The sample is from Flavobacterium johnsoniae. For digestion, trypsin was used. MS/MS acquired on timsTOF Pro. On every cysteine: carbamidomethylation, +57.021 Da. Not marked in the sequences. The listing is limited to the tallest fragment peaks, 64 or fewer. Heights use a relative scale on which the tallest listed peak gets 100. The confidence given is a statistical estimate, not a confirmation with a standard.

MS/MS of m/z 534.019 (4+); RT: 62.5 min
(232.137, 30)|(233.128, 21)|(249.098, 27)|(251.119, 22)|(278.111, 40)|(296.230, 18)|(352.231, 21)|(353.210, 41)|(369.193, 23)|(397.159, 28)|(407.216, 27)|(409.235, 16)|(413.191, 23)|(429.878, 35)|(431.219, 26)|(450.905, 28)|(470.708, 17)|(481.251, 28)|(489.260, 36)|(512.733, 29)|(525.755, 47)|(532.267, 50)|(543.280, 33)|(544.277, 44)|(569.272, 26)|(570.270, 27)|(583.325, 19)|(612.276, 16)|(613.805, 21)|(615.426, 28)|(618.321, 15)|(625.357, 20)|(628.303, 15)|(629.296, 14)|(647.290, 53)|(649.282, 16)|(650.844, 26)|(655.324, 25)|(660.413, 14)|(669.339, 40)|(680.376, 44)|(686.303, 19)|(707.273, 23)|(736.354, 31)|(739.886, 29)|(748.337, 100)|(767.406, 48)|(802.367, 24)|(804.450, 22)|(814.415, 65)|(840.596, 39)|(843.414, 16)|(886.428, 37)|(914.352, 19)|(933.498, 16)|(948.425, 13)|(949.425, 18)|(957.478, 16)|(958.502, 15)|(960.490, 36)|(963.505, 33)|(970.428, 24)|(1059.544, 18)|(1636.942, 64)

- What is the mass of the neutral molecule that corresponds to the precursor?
  2132.047 Da. Working: subtract the proton mass 1.00728 from the m/z, then multiply by 4.

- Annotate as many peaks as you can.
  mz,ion
232.137,y2 +GR
369.193,y3 +H
532.267,y4 +Y
647.290,y5 +D
748.337,y6 +T
431.219,y7++ +L
960.490,y8 +V
1059.544,y9 +V
450.905,y11+++ +YK
814.415,y14++ +YGG
543.280,y14+++
278.111,b2 +NY
843.414,y7-H2O
628.303,b11-NH3++

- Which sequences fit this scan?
  NYDLYGGYKVVLTDYHGR 99%

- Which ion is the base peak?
  That's y6 at m/z 748.337, in other words the last 6 residues (TDYHGR), charge 1+.

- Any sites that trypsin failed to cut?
  missed=1; after K9.

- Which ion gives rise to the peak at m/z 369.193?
  The annotation at m/z 369.193 is y3, which stands for the last 3 residues (HGR), charge 1+.